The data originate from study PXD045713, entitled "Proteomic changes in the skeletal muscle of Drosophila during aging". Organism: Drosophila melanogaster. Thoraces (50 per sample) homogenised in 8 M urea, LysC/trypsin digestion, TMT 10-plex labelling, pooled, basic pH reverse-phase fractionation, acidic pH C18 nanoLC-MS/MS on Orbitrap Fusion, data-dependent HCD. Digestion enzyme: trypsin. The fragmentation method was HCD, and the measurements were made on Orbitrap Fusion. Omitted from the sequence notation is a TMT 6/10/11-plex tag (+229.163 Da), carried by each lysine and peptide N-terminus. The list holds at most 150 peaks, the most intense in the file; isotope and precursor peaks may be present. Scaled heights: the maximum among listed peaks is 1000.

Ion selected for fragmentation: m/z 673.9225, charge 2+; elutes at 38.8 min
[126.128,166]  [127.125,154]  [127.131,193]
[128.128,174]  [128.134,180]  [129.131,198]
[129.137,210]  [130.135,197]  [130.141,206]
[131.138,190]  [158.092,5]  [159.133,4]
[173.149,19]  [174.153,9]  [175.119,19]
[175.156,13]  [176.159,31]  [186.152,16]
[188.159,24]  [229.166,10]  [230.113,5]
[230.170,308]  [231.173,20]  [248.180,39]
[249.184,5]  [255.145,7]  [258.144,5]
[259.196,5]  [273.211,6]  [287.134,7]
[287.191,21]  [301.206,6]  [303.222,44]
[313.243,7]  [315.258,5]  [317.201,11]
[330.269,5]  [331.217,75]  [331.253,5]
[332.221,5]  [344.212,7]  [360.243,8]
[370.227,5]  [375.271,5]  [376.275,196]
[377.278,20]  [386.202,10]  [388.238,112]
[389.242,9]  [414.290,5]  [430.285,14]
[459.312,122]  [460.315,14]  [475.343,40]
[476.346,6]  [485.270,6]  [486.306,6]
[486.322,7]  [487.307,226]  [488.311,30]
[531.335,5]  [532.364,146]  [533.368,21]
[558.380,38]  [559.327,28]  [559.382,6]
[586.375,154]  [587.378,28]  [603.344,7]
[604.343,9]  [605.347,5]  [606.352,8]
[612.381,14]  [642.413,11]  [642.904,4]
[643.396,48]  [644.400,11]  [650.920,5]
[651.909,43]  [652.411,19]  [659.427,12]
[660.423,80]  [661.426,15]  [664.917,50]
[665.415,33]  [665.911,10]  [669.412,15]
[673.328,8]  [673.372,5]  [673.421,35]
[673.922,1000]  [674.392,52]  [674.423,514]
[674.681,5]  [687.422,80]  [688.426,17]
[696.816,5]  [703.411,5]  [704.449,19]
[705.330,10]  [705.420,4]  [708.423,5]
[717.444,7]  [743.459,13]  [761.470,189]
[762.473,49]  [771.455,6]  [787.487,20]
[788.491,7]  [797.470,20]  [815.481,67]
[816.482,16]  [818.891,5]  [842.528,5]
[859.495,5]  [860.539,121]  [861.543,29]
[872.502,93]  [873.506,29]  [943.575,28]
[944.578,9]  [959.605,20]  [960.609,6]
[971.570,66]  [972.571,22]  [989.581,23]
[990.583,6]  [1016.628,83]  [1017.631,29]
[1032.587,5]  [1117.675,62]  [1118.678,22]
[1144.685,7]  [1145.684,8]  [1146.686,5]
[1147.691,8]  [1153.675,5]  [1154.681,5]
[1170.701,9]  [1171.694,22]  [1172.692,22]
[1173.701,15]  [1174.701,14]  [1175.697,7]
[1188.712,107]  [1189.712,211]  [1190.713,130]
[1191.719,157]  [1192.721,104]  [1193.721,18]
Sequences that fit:
1. TGVVTQGVK (confidence 99%)
Mods: only the fixed ones
Calculated mass: 1345.8335 Da
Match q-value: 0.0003
Protein match: Electron transfer flavoprotein subunit beta (Etfb, Q8MR58)
Taxon: Drosophila melanogaster
Measured neutral mass: 1345.830 Da
Peak labels:
- y1, 376.275
- y2, 475.343
- y3, 532.364
- y4, 660.423
- y5, 761.470
- y6, 860.539
- y7, 959.605
- y8, 1016.628
- b1, 331.217
- b2, 388.238
- b3, 487.307
- b4, 586.375
- b5, 687.422
- b6, 815.481
- b7, 872.502
- b8, 971.570
- y4-H2O, 642.413
- y4-NH3, 643.396
- y5-H2O, 743.459
- y6-H2O, 842.528
- b2-H2O, 370.227
- b5-H2O, 669.412
- b6-H2O, 797.470
- a1, 303.222
- a2, 360.243
- a3, 459.312
- a4, 558.380
- a5, 659.427
- a6, 787.487
- a8, 943.575
- p-H2O^2+, 664.917
- p^2+, 673.922
- int. TQ, 230.113
- int. TQG, 287.134
- int. VTQG, 386.202
- tag ion, 230.170
- reporter ion, 126.128
- reporter ion, 127.125
- reporter ion, 127.131
- reporter ion, 128.128
- reporter ion, 128.134
- reporter ion, 129.131
- reporter ion, 129.137
- reporter ion, 130.135
- reporter ion, 130.141
- reporter ion, 131.138
- tag ion 13C, 231.173
- b1 13C, 332.221
- y1 13C, 377.278
- b2 13C, 389.242
- a3 13C, 460.315
- y2 13C, 476.346
- b3 13C, 488.311
- y3 13C, 533.368
- a4 13C, 559.382
- b4 13C, 587.378
- y4-NH3 13C, 644.400
- y4 13C, 661.426
- p-H2O^2+ 13C, 665.415
- p-H2O^2+ 13C2, 665.911
- p^2+ 13C, 674.423
- b5 13C, 688.426
- y5 13C, 762.473
- a6 13C, 788.491
- b6 13C, 816.482
- y6 13C, 861.543
- b7 13C, 873.506
- a8 13C, 944.578
- y7 13C, 960.609
- b8 13C, 972.571
- y8 13C, 1017.631